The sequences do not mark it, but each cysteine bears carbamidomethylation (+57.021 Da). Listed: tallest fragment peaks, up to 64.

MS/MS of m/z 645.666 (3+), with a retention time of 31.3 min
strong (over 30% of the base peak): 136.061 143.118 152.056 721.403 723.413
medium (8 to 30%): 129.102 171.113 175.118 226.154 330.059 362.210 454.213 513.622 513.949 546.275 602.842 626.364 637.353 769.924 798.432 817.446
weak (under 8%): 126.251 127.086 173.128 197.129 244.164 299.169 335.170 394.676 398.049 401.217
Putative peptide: GLAGPPAS[Phospho]PGKAQPPKPER
Confidence in the match: near certain
Matched intensity: 48%
Taxon: Homo sapiens
Interpreted peaks: 175.118: y1, 401.217: y3, 626.364: y5, 723.413: y6, 362.210: y6++, 602.842: y11++, 171.113: b2, 299.169: b4, 637.353: y12-H3PO4++, 721.403: y14-H3PO4++, 769.924: y15-H3PO4++, 798.432: y16-H3PO4++, 143.118: a2, 226.154: int. PK

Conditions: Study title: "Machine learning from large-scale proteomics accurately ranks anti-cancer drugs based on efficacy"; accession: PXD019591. The sample was prepared from Homo sapiens. Recorded for this sample: material: cancer cell line. Digestion enzyme: trypsin. Spectrometer: Q Exactive Plus.